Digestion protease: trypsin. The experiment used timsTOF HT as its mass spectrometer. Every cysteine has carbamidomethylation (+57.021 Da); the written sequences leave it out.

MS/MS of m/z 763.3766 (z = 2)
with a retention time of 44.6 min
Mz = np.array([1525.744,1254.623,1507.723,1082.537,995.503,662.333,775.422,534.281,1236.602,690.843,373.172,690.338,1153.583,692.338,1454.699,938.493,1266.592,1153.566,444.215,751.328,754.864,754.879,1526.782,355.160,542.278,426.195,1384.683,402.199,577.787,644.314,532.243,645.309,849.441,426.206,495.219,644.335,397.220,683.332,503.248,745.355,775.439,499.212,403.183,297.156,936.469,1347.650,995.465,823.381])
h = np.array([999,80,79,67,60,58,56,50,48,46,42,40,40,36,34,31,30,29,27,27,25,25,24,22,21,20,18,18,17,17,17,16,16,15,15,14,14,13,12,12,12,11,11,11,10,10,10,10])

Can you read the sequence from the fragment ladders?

The neutral mass of the precursor (m/z 763.3766, 2+) is 1524.739 Da.

y-ion series, C-terminus onward, starting at 19.018 (water plus a proton):
y ion 397.220: +378.202 = residues left unassigned
y ion 534.281: +137.061 = H
y ion 662.333: +128.052 = Q
y ion 775.422: +113.089 = L/I
y ion 938.493: +163.071 = Y
y ion 995.503: +57.010 = G
y ion 1082.537: +87.034 = S
y ion 1153.583: +71.046 = A
y ion 1254.623: +101.040 = T
y ion 1454.699: +200.076 = possibly A + E
What remains between the final y ion and the whole peptide (MH+)? 71.05 = A

b ions: N-terminus first, starting mass one proton (1.007):
b ion 373.172: +372.165 = maybe W + W
b ion 444.215: +71.043 = A
b ion 751.328: +307.113 = possibly C(+57.02) + F
b ion 1266.592: +515.264 = residues left unassigned
The last b ion falls 241.14 short of MH+ minus water, which corresponds to possibly L/I + Q

Between the cleavages of b 1266.592 and y 397.220, by the precursor mass: 137.06 = H

Partial sequence: A{200.076}TASGYLQHH{241.14}. I and L are not distinguished.

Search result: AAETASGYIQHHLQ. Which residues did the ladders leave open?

- AE: calculated 200.080, observed 200.076
- LQ: calculated 241.143, observed 241.14
The whole peptide comes to 1524.732 Da, against 1524.739 measured.

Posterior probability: 99%
Peak identities:
ion	m/z
prec	1525.74
y11	1254.62
y9	1082.54
y8	995.50
y5	662.33
y6	775.42
y4	534.28
y11-H2O	1236.60
b13(2+) isotope	690.84
b4	373.17
b13(2+)	690.34
y10	1153.58
y12(2+)	692.34
y13	1454.70
y7	938.49
b12	1266.59
b5	444.22
b8	751.33
prec-NH3(2+)	754.86
b4-H2O	355.16
b5-H2O	426.20
y5-NH3	645.31
y3	397.22
y12-H2O(2+)	683.33
QHH internal	403.18